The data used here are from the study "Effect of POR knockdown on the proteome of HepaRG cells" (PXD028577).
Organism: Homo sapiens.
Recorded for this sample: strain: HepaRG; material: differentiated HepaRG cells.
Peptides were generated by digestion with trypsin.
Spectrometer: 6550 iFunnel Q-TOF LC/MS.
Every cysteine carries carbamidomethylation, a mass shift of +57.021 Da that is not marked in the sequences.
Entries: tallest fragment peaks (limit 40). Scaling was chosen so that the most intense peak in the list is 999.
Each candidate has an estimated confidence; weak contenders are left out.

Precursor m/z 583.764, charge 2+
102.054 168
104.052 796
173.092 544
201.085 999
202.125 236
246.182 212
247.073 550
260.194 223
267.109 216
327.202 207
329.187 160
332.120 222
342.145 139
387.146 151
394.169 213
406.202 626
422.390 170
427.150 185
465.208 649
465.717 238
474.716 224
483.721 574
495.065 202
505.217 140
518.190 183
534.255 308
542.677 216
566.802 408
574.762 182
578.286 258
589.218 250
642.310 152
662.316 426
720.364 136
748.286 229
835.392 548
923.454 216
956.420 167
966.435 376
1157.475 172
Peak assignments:
m/z 201.085: b2
m/z 104.052: M immonium
m/z 465.208: y4
m/z 483.721: y9++
m/z 247.073: int. MD
m/z 835.392: y8
m/z 173.092: a2
m/z 966.435: y9
m/z 578.286: y5
m/z 589.218: b6
m/z 474.716: y9-H2O++
m/z 332.120: b3
m/z 394.169: y3
m/z 327.202: int. AAIA
m/z 518.190: b5
m/z 574.762: p-H2O++
m/z 102.054: E immonium
m/z 720.364: y7
Rank 1: AEMDAAIASCK
Confidence: 99%
Modified residues: only the fixed ones; Formula: C46H79N13O18S2; Calculated monoisotopic mass: 1165.5107 Da; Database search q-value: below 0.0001; From protein: Methylmalonate-semialdehyde/malonate-semialdehyde dehydrogenase [acylating], mitochondrial (ALDH6A1, Q02252); Position in protein: 77-87; Taxon: Homo sapiens